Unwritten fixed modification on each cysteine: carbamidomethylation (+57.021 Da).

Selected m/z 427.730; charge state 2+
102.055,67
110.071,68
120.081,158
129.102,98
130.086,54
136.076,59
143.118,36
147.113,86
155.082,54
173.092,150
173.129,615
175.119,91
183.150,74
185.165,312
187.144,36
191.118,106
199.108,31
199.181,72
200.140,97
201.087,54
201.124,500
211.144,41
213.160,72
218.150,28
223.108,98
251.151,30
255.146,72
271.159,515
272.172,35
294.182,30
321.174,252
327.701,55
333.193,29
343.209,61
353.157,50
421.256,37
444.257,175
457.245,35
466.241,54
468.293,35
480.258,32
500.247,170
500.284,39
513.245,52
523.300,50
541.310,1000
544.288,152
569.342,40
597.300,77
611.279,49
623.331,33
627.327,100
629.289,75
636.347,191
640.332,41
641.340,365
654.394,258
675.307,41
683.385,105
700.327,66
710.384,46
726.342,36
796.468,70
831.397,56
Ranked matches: {"EAWIHAK": "98%"}
Explained intensity: 18%
Backbone bonds with an ion: 5 of 6
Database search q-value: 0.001
Protein's organism: Cricetulus griseus
Observed mass: 853.445 Da
Fragment annotation:
a1: 102.055
imm(H): 110.071
y1-H2O: 129.102
y1-NH3: 130.086
y1: 147.113
a2: 173.092
y2-H2O: 200.140
b2: 201.087
y2-NH3: 201.124
y2: 218.150
y4: 468.293
b4: 500.247
Another precursor seems to contribute: SILPTAPR (2+), giving y1 175.119, y2 272.172, y3 343.209, y4 444.257, y5 541.310, y6 654.394

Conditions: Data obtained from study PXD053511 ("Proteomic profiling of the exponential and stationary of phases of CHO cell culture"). Sample: Cricetulus griseus. Protease for the digest: trypsin. Instrument used: Orbitrap Eclipse. Fragmentation used: HCD.